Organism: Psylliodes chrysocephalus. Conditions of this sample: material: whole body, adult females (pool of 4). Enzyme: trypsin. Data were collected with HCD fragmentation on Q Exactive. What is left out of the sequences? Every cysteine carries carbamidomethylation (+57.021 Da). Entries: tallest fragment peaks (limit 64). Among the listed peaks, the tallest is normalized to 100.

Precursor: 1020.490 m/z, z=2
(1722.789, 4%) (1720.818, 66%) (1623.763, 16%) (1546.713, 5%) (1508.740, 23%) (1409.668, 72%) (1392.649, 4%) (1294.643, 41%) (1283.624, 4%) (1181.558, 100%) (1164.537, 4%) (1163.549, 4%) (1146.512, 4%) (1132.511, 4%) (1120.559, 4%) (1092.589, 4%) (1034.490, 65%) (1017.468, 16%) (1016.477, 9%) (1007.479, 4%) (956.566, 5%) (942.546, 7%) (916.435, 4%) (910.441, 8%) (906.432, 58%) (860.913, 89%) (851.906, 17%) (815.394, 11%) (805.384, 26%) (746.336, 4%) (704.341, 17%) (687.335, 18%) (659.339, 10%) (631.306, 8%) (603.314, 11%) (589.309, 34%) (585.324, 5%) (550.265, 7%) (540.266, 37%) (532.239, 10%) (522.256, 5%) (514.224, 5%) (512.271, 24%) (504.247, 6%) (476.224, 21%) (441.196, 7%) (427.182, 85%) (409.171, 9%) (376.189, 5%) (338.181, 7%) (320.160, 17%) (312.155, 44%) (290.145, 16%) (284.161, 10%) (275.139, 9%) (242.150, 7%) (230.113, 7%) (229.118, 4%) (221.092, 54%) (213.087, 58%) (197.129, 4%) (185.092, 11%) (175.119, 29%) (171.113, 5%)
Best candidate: YGVPDVDLFQTTDLWDR
Estimated confidence: 99%
Mods: none; Matched intensity: 87%; Source protein: Calponin-homology (CH) domain-containing protein (PSYICH_LOCUS6789, A0A9P0GE06); Position in protein: 89-105; Order taken from the database: Y1-G2
Assigned peaks:
175.119 y1
185.092 internal-PD-28
197.129 internal-VP
213.087 internal-PD
221.092 b2
229.118 internal-DL
230.113 internal-QT
290.145 y2
312.155 internal-VPD
320.160 b3
376.189 internal-DLF
427.182 internal-PDVD
476.224 y3
504.247 a5
514.224 b5-18
532.239 b5
540.266 internal-PDVDL
589.309 y4
603.314 a6
631.306 b6
687.335 internal-PDVDLF
704.341 y5
746.336 b7
805.384 y6
851.906 y14-18^2
860.913 y14^2
906.432 y7
910.441 y15^2
1016.477 y8-18
1017.468 y8-17
1034.490 y8
1163.549 y9-18
1164.537 y9-17
1181.558 y9
1294.643 y10
1392.649 y11-17
1409.668 y11
1508.740 y12
1623.763 y13
1720.818 y14